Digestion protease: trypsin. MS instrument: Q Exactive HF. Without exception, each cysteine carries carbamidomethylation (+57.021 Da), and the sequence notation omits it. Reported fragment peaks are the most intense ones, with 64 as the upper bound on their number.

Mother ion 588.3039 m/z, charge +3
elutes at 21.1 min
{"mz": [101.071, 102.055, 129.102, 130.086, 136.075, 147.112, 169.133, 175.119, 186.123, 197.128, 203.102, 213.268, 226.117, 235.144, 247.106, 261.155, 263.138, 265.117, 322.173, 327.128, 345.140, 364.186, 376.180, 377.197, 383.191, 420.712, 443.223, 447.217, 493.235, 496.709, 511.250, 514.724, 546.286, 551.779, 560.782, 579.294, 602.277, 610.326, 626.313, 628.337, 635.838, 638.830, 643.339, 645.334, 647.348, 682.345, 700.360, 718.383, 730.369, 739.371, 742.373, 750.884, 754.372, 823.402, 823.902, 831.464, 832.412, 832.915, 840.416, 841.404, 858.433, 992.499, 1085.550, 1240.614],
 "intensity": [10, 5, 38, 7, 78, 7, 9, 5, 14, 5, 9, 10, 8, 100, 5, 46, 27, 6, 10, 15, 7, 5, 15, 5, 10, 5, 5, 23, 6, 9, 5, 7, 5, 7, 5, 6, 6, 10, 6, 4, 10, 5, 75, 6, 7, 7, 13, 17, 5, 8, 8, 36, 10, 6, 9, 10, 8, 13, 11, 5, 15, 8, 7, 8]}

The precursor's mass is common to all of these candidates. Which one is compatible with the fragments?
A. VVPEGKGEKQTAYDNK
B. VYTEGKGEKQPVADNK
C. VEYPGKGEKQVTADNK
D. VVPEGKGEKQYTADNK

B, VYTEGKGEKQPVADNK. Compare the matched b and y ions: 4 for A, 16 for B, 6 for C and 5 for D.

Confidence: secure, 99%
Labelled peaks:
235.14  a2
136.08  imm. Y
643.34  y6
261.16  y2
129.10  y1-H2O
750.88  y14(2+)
263.14  b2
447.22  y4
376.18  y3
186.12  GK internal
832.92  y15(2+) 13C
700.36  y13(2+)
754.37  y7-NH3
635.84  y12(2+)
101.07  imm. Q
322.17  y6(2+)
383.19  PVAD internal
823.90  y15-NH3(2+)
169.13  PV-CO internal
742.37  y14-NH3(2+)
832.41  y15(2+)
992.50  b9
226.12  QP internal
147.11  y1
551.78  b10-H2O(2+)
1085.55  y10
130.09  y1-NH3
265.12  YT internal
626.31  y6-NH3
823.40  y15-H2O(2+)
377.20  y7-H2O(2+)
443.22  GEKQ internal
102.06  imm. E
364.19  b3
546.29  y5
560.78  b10(2+)
197.13  PV internal
247.11  YT-H2O internal